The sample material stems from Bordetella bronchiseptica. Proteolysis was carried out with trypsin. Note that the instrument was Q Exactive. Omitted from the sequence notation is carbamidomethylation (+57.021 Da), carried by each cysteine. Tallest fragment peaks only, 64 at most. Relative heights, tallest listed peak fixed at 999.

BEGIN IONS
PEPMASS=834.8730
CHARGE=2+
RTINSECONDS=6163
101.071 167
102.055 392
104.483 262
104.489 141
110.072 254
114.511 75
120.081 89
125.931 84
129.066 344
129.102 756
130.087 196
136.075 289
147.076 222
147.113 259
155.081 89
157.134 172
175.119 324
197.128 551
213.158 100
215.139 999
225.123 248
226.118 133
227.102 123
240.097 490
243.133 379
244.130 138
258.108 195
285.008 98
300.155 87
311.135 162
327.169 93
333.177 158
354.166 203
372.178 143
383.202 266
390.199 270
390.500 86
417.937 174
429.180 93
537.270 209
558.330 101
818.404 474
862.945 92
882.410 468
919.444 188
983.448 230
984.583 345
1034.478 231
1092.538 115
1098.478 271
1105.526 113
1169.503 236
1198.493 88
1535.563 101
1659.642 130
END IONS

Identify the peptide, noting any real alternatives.
EIEQADTPTM[Oxidation]FGGEK (near certain)

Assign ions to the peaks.
147.113 [y1] | 333.177 [y3] | 390.199 [y4] | 537.270 [y5] | 882.410 [y8] | 983.448 [y9] | 1098.478 [y10] | 1169.503 [y11] | 243.133 [b2] | 372.178 [b3] | 129.102 [y1-H2O] | 130.087 [y1-NH3] | 818.404 [y8-CH4SO] | 1034.478 [y10-CH4SO] | 225.123 [b2-H2O] | 354.166 [b3-H2O] | 102.055 [a1] | 215.139 [a2] | 300.155 [int(TPT)] | 101.071 [imm Q] | 120.081 [imm F]

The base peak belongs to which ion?
Peak at m/z 215.139, assigned a2: the first 2 residues (EI), charge 1+, minus CO.

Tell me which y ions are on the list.
y1, y3, y4, y5, y8, y9, y10 and y11.

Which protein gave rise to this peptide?
Phosphomethylpyrimidine synthase (thiC, Q7WQM6), residues 43 to 57.

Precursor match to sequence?
From the calculated m/z, 834.8747, an error of -2.0 ppm follows.